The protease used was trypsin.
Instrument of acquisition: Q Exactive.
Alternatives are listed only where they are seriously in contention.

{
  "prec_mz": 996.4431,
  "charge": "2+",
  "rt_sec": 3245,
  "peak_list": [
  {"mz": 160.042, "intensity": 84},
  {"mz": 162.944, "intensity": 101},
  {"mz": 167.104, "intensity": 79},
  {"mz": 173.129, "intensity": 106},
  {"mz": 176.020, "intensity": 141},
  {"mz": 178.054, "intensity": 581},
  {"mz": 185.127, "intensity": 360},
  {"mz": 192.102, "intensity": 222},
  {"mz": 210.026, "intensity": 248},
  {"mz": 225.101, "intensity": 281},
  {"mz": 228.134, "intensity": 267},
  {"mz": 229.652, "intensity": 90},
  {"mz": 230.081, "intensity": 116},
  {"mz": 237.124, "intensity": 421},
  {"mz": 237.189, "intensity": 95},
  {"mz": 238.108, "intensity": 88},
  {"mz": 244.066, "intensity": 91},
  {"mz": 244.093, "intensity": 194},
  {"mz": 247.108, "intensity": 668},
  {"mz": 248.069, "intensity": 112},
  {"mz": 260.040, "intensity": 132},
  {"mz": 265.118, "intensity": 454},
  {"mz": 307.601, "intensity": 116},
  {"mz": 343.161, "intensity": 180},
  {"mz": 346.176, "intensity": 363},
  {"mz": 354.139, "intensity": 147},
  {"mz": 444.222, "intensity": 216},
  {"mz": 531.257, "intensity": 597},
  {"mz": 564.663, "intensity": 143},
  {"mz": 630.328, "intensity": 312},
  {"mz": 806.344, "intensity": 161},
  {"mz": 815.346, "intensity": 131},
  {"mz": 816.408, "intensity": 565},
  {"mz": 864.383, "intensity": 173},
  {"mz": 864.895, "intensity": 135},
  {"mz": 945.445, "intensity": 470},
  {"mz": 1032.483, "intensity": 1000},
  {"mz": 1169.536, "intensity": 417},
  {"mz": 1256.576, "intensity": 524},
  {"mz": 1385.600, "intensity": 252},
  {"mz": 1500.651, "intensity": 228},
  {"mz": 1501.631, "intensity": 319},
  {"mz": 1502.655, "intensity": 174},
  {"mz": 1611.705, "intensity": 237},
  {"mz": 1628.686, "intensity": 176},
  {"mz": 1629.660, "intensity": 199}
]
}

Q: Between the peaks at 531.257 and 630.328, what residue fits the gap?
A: A gap of 99.071 fits valine (V), residue mass 99.068.

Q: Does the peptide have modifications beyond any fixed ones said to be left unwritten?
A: Yes, the following: carbamidomethylation on C14 and a heavy SILAC label on R16.

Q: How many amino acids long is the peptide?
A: A total of 16 residues.

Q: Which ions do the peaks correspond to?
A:
185.127 → y1
444.222 → y3
531.257 → y4
630.328 → y5
816.408 → y6
945.445 → y7
1032.483 → y8
1169.536 → y9
1256.576 → y10
1385.600 → y11
1500.651 → y12
1628.686 → y13
864.383 → y14++
265.118 → b2
1611.705 → y13-NH3
806.344 → y13-NH3++
247.108 → b2-H2O
346.176 → b3-H2O
237.124 → a2
228.134 → internal-VQ
244.093 → internal-QD
248.069 → internal-SC[+57.0215]
343.161 → internal-VQD
354.139 → internal-ESH

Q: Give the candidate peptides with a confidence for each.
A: YTVQDESHSEWVSC[+57.0215]VR[+10.0083], 99%

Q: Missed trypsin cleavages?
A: No missed sites.

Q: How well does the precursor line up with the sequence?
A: Theoretical m/z = 996.4432, thus error = -0.1 ppm.

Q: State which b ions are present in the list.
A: b2.

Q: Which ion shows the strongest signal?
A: The identity of the m/z 1032.483 peak is y8: the last 8 residues (SEWVSCVR), charge 1+.